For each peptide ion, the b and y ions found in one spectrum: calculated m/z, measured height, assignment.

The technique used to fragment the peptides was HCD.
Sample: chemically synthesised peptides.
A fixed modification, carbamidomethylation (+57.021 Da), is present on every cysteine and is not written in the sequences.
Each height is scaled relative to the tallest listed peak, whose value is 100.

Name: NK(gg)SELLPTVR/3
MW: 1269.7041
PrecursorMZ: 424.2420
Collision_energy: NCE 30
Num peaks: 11
175.119 9 y1
236.648 29 y4++
274.187 3 y2
357.188 6 b2
375.235 16 y3
472.288 100 y4
573.263 6 b4
585.372 4 y5
686.347 27 b5
698.456 1 y6
799.431 2 b6

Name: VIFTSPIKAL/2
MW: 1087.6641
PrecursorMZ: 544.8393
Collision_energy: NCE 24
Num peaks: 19
132.102 5 y1
203.139 5 y2
213.160 51 b2
331.234 6 y3
360.228 9 b3
438.763 15 y8++
443.773 2 b8++
461.276 6 b4
479.292 5 b9++
495.305 2 y9++
541.371 27 y5
548.308 4 b5
628.403 23 y6
729.451 28 y7
758.445 2 b7
876.519 100 y8
886.540 3 b8
957.577 10 b9
989.603 4 y9

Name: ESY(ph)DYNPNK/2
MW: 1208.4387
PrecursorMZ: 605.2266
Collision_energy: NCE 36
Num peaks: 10
147.113 14 y1
217.082 3 b2
261.156 26 y2
358.208 100 y3
472.251 19 y4
575.138 2 b4
635.315 15 y5
750.342 18 y6
993.371 8 y7
1080.403 2 y8

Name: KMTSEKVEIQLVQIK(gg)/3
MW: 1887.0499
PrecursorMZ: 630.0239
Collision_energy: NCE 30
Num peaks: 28
260.143 5 b2
261.156 100 y1
353.184 4 b6++
361.190 5 b3
374.240 49 y2
402.718 4 b7++
448.222 2 b4
467.239 7 b8++
502.298 10 y3
523.781 10 b9++
577.265 10 b5
587.810 20 b10++
601.367 8 y4
644.352 39 b11++
693.887 37 b12++
705.360 8 b6
714.451 7 y5
757.916 56 b13++
804.428 9 b7
814.458 20 b14++
814.965 18 y13++
880.485 4 y14++
933.471 11 b8
1046.555 9 b9
1084.636 2 y8
1174.614 6 b10
1287.698 5 b11
1386.766 6 b12

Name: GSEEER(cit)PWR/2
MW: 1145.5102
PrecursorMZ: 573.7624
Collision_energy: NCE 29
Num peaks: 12
145.061 9 b2
175.119 12 y1
274.103 7 b3
361.198 5 y2
403.146 7 b4
458.251 100 y3
532.189 7 b5
615.336 16 y4
689.274 1 b6
744.379 21 y5
873.421 19 y6
1002.464 5 y7

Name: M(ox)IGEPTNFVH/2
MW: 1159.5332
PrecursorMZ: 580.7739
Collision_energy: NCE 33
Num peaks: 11
156.077 100 y1
255.145 20 y2
261.127 40 b2
318.148 26 b3
357.682 8 y6++
402.214 8 y3
447.191 9 b4
516.257 9 y4
617.304 6 y5
714.357 66 y6
900.421 48 y8

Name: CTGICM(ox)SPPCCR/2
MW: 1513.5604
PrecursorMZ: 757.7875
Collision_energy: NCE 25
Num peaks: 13
262.086 21 b2
319.107 26 b3
335.150 10 y2
432.191 27 b4
542.196 11 y8++
592.222 29 b5
627.248 26 y10++
689.286 100 y5
776.318 32 y6
826.289 24 b7
923.353 29 y7
1083.384 80 y8
1253.489 26 y10